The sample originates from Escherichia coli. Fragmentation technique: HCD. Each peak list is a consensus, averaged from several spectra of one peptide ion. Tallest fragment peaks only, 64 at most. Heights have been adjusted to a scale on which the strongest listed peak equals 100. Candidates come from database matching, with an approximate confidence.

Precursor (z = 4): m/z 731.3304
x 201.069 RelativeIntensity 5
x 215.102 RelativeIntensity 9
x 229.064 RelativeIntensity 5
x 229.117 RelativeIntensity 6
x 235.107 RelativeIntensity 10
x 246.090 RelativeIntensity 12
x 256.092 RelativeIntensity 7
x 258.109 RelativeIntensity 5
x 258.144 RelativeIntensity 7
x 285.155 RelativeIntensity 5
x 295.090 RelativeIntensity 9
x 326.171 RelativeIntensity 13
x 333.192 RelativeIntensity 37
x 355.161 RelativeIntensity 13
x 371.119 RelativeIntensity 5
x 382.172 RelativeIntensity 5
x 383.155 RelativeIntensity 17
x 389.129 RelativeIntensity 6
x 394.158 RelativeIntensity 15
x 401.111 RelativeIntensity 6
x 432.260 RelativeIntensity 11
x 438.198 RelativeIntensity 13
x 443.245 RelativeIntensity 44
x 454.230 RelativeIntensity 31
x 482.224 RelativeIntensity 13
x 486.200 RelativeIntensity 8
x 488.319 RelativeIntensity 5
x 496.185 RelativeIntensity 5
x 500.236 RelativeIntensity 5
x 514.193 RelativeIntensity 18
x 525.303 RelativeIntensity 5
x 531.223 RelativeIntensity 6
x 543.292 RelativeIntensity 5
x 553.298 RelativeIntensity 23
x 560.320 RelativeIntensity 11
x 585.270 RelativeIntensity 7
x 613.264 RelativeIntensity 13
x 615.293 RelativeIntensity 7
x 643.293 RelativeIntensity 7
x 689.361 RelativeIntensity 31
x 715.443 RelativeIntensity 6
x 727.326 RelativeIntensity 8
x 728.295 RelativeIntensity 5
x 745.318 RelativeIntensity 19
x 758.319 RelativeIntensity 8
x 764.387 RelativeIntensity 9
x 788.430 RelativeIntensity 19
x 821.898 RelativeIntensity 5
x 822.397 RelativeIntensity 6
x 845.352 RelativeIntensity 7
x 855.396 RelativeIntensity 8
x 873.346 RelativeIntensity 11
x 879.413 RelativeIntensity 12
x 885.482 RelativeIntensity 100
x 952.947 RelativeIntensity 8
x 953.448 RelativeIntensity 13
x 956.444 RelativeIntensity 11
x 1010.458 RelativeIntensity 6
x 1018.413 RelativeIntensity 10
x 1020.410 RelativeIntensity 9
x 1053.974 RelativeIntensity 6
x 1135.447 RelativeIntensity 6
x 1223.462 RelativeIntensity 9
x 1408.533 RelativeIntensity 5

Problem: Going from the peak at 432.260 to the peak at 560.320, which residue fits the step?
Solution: Subtraction gives 128.060, which matches the residue mass of glutamine (Q) (128.059).

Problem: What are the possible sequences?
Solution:
1. MNN[+0.9840]GLVDASDFDDERNGWPVEQVWK, near certain

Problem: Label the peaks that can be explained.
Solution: 215.10: internal VD | 229.06: b2-NH3 | 229.12: internal VE | 246.09: b2 | 258.11: internal EQ | 326.17: internal PVE | 333.19: y2 | 389.13: internal DASD | 401.11: b4-NH3 | 432.26: y3 | 443.25: y7^2 | 454.23: internal PVEQ | 514.19: b5-NH3 | 531.22: b5 | 543.29: y4-NH3 | 553.30: internal PVEQV | 560.32: y4 | 613.26: b6-NH3 | 689.36: y5 | 728.30: b7-NH3 | 745.32: b7 | 764.39: y12^2 | 788.43: y6 | 821.90: y13^2 | 822.40: y13^2+i | 879.41: y14^2 | 885.48: y7 | 952.95: y15^2 | 953.45: y15^2+i | 1010.46: y16^2 | 1018.41: b10 | 1053.97: y17^2